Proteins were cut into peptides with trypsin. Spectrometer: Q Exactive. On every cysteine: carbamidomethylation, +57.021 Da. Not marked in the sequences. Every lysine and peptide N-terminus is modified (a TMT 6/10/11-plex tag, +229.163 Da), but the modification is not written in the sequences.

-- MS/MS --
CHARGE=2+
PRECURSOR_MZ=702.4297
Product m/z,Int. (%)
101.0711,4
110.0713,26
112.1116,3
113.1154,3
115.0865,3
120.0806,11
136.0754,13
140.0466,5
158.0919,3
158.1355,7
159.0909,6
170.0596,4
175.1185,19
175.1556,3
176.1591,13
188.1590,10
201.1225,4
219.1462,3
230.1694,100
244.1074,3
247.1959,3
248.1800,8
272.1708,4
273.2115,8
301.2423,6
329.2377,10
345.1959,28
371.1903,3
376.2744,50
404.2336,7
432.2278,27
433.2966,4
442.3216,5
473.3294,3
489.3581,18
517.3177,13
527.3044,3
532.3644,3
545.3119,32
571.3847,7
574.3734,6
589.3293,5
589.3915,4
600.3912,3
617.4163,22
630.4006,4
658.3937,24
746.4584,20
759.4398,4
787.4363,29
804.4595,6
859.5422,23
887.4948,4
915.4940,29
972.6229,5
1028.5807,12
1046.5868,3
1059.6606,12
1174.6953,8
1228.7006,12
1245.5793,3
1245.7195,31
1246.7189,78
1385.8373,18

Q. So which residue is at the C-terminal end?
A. Residue: lysine (K).

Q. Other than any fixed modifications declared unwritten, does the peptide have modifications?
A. No modifications to list.

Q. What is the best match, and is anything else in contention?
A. DSILEQLK (0.99)

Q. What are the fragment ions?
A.
tag ion 230.1694
y1 376.2744
b3 545.3119
b6 915.4940
b5 787.4363
b1 345.1959
b2 432.2278
b4 658.3937
y5 859.5422
y3 617.4163
y4 746.4584
y2 489.3581
a3 517.3177
y7 1059.6606
b7 1028.5807
a2 404.2336
y6 972.6229
a5 759.4398
int SI 201.1225
a4 630.4006
a6 887.4948
Imm-Q 101.0711
y3-NH3 600.3912
int LEQ 371.1903
b3-H2O 527.3044

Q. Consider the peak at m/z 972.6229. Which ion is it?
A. At m/z 972.6229 the ion is y6, which denotes the last 6 residues (ILEQLK), charge 1+.

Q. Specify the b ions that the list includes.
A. b1, b2, b3, b4, b5, b6 and b7.

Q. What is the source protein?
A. Death domain-containing protein (NEMVEDRAFT_v1g239513, A7RN40), residues 1281 to 1288.